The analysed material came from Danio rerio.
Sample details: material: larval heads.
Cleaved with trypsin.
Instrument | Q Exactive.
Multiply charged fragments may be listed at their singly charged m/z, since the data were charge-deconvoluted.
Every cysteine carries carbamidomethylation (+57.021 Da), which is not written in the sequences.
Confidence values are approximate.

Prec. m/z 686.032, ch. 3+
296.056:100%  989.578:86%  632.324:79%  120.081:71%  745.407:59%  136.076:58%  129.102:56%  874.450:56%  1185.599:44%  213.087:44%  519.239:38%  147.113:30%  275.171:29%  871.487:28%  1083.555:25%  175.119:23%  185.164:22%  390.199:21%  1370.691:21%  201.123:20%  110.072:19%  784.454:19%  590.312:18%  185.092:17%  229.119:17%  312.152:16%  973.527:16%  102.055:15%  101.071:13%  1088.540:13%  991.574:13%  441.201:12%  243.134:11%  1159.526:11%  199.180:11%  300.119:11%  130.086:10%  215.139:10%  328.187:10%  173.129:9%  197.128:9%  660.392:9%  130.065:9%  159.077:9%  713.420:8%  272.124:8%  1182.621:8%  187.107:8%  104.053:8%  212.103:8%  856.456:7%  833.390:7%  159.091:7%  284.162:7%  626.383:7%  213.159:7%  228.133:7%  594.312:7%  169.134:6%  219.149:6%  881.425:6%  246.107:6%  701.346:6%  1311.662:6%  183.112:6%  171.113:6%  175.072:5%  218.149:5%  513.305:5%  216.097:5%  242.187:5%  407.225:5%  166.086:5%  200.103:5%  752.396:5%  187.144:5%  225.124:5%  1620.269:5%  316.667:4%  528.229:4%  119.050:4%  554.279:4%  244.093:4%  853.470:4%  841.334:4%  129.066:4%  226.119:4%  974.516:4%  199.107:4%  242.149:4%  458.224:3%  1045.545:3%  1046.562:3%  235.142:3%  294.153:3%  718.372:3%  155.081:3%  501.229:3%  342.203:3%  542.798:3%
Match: LKGDVLSASPDVEIIEDGAK (prob. 0.99)
Modified residues: none; Chemical formula: C89H150N22O33; Monoisotopic mass: 2055.0736 Da; Backbone bonds with an ion: 16 of 19; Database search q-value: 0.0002; From protein: Titin isoform X1 (ttn.1, A0AC58GHJ4); Residues: 6060-6079; Measured neutral mass: 2055.074 Da
Fragment annotation:
102.055  imm E
129.102  y1-H2O
130.086  y1-NH3
147.113  y1
199.107  b4-NH3^2
201.123  y2-NH3
218.149  y2
242.187  b2
244.093  internal DGA
246.107  internal SAS
272.124  internal GDV
275.171  y3
300.119  internal SPD
312.152  internal PDV
316.667  y6^2
328.187  internal DVL
342.203  internal VEI
390.199  y4
501.229  y5-H2O
513.305  b5
519.239  y5
554.279  internal PDVEI
626.383  b6
632.324  y6
713.420  b7
745.407  y7
784.454  b8
853.470  b9-H2O
871.487  b9
874.450  y8
973.527  y9
1083.555  b11
1088.540  y10
1182.621  b12
1185.599  y11
1311.662  b13